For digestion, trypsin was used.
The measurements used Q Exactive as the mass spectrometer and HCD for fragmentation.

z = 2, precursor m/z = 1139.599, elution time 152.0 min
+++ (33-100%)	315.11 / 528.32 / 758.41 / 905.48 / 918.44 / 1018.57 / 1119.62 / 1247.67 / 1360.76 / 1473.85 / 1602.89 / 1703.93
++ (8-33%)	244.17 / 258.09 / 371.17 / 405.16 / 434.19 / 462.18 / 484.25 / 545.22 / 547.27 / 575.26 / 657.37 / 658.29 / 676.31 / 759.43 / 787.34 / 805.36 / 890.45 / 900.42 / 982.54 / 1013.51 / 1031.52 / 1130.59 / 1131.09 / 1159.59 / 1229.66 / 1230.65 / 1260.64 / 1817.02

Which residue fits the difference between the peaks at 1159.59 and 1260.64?
Difference 101.05, in line with threonine (T) (residue mass 101.05).

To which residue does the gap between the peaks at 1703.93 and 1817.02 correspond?
The gap comes to 113.09. The residue that fits is leucine or isoleucine (L/I), residue mass 113.08.

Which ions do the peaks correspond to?
244.17 y2 | 258.09 int. PC[Carbamidomethyl] | 315.11 b3 | 405.16 int. PC[Carbamidomethyl]F | 434.19 a4 | 462.18 b4 | 528.32 y4 | 547.27 a5 | 575.26 b5 | 657.37 y5 | 676.31 b6 | 758.41 y6 | 787.34 b7-H2O | 805.36 b7 | 890.45 a8 | 900.42 b8-H2O | 905.48 y7 | 918.44 b8 | 982.54 y16++ | 1013.51 b9-H2O | 1018.57 y8 | 1031.52 b9 | 1119.62 y9 | 1130.59 p-H2O++ | 1131.09 p-NH3++ | 1159.59 b10 | 1229.66 y10-H2O | 1230.65 y10-NH3 | 1247.67 y10 | 1260.64 b11 | 1360.76 y11 | 1473.85 y12 | 1602.89 y13 | 1703.93 y14 | 1817.02 y15

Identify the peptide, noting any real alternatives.
GPC[Carbamidomethyl]FLTELIQTIFTEQRPK
Certainty: confident